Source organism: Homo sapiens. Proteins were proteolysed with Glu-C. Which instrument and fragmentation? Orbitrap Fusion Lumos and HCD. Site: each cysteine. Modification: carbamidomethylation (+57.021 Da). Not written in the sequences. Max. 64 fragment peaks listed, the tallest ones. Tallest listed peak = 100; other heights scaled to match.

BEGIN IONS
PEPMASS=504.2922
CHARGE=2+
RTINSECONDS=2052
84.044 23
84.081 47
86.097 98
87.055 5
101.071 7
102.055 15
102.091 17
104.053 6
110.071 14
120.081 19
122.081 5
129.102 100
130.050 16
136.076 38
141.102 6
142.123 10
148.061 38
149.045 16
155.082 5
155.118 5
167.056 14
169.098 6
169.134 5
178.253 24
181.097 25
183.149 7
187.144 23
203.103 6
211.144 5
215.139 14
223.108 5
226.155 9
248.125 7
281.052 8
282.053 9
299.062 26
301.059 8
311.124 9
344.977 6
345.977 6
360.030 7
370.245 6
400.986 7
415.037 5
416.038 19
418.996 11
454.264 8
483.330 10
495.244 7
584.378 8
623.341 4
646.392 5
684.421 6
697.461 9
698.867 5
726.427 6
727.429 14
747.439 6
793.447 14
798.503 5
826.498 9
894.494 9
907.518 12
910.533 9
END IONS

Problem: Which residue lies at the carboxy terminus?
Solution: Glutamate, E.

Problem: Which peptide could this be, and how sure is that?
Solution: {"LTGLKALYE": "99%"}

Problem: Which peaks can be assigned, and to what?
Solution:
148.061 y_1
311.124 y_2
495.244 y_4
623.341 y_5
793.447 y_7
894.494 y_8
215.139 b_2
584.378 b_6
697.461 b_7
130.050 y_1-H2O
187.144 a_2
370.245 internal GLKA
84.044 imm E-H2O
84.081 imm K-NH3
86.097 imm L/I
102.055 imm E
136.076 imm Y

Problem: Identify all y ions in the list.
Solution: y1, y2, y4, y5, y7 and y8.